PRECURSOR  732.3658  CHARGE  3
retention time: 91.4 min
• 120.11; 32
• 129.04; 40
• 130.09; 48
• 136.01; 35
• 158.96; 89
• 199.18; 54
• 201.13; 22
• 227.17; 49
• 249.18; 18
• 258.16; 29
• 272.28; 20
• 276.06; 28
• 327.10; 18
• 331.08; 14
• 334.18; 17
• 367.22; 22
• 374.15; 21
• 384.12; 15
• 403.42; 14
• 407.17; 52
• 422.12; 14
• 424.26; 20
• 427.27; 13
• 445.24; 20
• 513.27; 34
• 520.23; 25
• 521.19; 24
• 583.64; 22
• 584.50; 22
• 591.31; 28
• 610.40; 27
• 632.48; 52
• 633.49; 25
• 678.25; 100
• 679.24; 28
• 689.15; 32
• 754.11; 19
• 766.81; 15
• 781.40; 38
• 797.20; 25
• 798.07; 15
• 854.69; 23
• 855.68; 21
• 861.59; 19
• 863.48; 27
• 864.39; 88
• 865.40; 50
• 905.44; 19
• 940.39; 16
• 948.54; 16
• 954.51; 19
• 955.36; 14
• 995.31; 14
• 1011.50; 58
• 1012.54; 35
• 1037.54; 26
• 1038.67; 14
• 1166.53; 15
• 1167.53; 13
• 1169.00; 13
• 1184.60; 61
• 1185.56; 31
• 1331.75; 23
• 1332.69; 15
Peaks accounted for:
- 120.11: F immonium
- 129.04: y1-H2O
- 130.09: y1-NH3
- 158.96: W immonium
- 199.18: a2
- 227.17: b2
- 258.16: y2-H2O
- 276.06: y2
- 374.15: b3
- 407.17: y3
- 520.23: y4
- 591.31: y5
- 610.40: b5
- 678.25: y6
- 679.24: y6 isotope
- 864.39: y7
- 865.40: y7 isotope
- 954.51: b9
- 955.36: b9 isotope
- 1011.50: y8
- 1012.54: y8 isotope
- 1037.54: b10-H2O
- 1038.67: b10-H2O isotope
- 1166.53: b11-H2O
- 1167.53: b11-H2O isotope
- 1184.60: b11
- 1185.56: b11 isotope
- 1331.75: b12
- 1332.69: b12 isotope
Candidate sequences:
- LLFVHSAEGTEFWSALMEK (99%)
PTMs: none | Elemental formula: C102H151N23O29S | Mass error: -0.6 ppm | Bonds covered: 11 of 18 | Order not fixed by the main ion series: V4-H5, S6-G9, T10-E11, E18-K19

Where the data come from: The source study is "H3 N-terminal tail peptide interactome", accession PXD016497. The sample was sourced from Xenopus laevis. The study asks why the histone variant H3.3, and in particular its serine 31, is required for Xenopus gastrulation. Biotinylated H3.3 N-terminal tail peptides (wild type, S31A, phospho-mimic S31D) were used as baits in pull-downs from interphase or mitotic Xenopus egg extracts to identify proteins attracted or repelled by the S31 change. The sample: material: egg extract; extract: biotinylated H3.3 N-terminal tail peptide pull-down, streptavidin beads. enzyme=trypsin. Fragmentation by HCD; spectra measured on Orbitrap Fusion. The fragment scans are low resolution (about ±0.5 m/z).